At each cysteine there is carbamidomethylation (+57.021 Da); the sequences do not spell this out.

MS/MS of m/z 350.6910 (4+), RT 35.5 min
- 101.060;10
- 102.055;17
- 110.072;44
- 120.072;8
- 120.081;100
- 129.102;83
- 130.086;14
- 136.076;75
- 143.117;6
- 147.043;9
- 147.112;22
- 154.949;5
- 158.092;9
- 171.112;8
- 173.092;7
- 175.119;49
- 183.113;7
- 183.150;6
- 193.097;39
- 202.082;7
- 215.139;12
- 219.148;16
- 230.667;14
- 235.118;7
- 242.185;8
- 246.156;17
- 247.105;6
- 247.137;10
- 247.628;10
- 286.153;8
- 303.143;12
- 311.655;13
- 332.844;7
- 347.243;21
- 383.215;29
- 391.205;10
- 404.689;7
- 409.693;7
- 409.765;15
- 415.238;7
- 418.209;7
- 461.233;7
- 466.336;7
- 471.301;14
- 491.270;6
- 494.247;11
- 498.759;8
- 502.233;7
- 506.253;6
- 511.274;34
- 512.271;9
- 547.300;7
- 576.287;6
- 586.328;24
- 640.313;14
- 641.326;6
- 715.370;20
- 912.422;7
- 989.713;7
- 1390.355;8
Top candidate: IKFVSNAEQHAR
Confidence: near certain
Could also be: none in contention
Modified residues: none
Bonds covered: 8 of 11
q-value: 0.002
Source protein: Uncharacterized protein (DPMN_026087, A0A9D4LSK1)
Precursor neutral mass: 1398.735 Da
Order not shown by the fragments: I1-K2, S5-A7
Fragment annotation: {"imm. E": 102.055, "imm. H": 110.072, "imm. F": 120.081, "y1-17": 158.092, "y1": 175.119, "b2": 242.185, "y2": 246.156, "y4-17^2": 247.628, "y5-18^2": 311.655, "y3": 383.215, "y7-17^2": 404.689, "b4-17": 471.301, "y4-17": 494.247, "y9^2": 506.253, "y4": 511.274, "y5": 640.313, "y8": 912.422}

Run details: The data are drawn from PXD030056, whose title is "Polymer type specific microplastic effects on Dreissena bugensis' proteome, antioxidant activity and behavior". This one is from Dreissena rostriformis bugensis. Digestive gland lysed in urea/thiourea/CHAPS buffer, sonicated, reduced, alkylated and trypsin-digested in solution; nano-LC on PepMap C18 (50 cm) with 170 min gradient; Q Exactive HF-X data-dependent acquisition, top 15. The sample: material: digestive gland. Protease used: trypsin. Acquired on Q Exactive HF-X.